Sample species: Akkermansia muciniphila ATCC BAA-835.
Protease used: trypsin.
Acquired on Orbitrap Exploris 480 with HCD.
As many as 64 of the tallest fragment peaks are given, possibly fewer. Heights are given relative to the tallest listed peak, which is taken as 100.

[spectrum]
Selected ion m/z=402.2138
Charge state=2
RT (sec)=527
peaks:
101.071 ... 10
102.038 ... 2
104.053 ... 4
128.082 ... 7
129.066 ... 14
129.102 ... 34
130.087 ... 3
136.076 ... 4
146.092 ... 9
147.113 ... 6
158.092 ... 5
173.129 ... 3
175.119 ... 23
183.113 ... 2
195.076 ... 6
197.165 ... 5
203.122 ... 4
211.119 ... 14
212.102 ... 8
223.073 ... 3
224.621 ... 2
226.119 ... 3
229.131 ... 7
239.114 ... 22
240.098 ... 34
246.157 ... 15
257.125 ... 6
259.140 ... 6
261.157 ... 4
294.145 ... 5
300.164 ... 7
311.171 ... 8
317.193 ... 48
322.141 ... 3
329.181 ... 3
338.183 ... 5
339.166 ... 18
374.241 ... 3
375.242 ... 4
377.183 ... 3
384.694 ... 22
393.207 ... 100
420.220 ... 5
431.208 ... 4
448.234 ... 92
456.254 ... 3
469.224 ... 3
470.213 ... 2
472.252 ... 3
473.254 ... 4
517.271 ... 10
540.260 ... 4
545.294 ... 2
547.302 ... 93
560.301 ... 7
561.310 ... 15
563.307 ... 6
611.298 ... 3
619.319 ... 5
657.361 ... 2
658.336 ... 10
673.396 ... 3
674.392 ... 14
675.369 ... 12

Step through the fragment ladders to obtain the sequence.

The precursor's neutral mass is 802.413 Da, given m/z 402.2138 and charge 2+.

Beginning at water plus a proton (19.018), read the y ions from the C-terminus:
y1 175.119: +156.101 = R
y2 246.157: +71.038 = A
y3 317.193: +71.036 = A
y4 448.234: +131.041 = M
y5 547.302: +99.068 = V
Delta (MH+ - last y): 256.12 = tentatively Q + Q

Result: [256.12 Da]VMAAR, incomplete where a mass is shown.

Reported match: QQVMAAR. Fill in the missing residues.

QQ weighs 256.117, for the gap of 256.12.
The peptide's calculated mass is 802.412 Da.

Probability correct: 0.99
Annotation: [(101.071, "a1"), (104.053, "imm M"), (158.092, "y1-NH3"), (175.119, "y1"), (224.621, "y4++"), (229.131, "a2"), (239.114, "b2-H2O"), (240.098, "b2-NH3"), (246.157, "y2"), (257.125, "b2"), (300.164, "y3-NH3"), (317.193, "y3"), (338.183, "y6++"), (339.166, "b3-NH3"), (393.207, "precursor-H2O++"), (431.208, "y4-NH3"), (448.234, "y4"), (469.224, "b4-H2O"), (540.260, "b5-H2O"), (547.302, "y5"), (611.298, "b6-H2O"), (658.336, "y6-NH3")]
Likely co-fragmented peptide: KAGAAGYAPSASR (3+, m/z 402.88): y4 420.220, b6 456.254, y5 517.271, b7 619.319